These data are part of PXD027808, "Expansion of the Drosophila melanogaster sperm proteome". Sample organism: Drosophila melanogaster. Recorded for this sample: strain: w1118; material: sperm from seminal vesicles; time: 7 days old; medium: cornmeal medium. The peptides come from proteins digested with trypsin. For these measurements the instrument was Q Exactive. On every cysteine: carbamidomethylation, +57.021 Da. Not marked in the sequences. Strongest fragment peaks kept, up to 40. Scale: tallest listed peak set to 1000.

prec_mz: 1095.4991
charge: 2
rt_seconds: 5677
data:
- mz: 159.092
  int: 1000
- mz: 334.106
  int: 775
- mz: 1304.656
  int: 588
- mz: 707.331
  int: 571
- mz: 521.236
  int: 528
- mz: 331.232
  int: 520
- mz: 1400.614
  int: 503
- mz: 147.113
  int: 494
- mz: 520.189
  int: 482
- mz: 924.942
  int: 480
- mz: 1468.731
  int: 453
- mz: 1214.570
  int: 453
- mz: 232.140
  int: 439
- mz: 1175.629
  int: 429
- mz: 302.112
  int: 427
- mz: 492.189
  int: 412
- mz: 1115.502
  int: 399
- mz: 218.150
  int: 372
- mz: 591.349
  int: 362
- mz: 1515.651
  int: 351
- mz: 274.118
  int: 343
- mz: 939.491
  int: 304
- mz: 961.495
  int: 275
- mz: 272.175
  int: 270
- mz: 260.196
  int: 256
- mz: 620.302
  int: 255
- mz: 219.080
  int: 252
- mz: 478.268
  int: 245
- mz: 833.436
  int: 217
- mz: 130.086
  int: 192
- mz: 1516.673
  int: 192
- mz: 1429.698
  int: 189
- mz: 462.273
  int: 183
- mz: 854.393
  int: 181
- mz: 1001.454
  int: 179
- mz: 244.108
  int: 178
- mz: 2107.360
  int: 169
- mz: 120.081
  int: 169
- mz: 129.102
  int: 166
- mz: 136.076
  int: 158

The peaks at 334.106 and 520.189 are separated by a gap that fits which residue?
The gap comes to 186.083. The residue that fits is tryptophan (W), residue mass 186.079.

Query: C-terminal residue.
The residue is lysine (K).

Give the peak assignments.
mz,ion
147.11,y1
218.15,y2
331.23,y3
478.27,y4
591.35,y5
939.49,y8
219.08,b2
334.11,b3
520.19,b4
129.10,y1-H2O
130.09,y1-NH3
492.19,a4
120.08,imm F
159.09,imm W

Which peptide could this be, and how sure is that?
{"SMDWIEDM[+15.9949]NLNSFLM[+15.9949]IAK": "99%"}

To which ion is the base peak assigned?
Peak m/z 159.092 -> imm W: the immonium ion of tryptophan.

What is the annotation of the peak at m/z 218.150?
m/z 218.150 is labelled y2, which refers to the last 2 residues (AK), charge 1+.

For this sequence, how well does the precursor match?
The m/z calculates to 1095.4994, so the error is -0.3 ppm.

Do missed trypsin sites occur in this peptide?
Count: 0.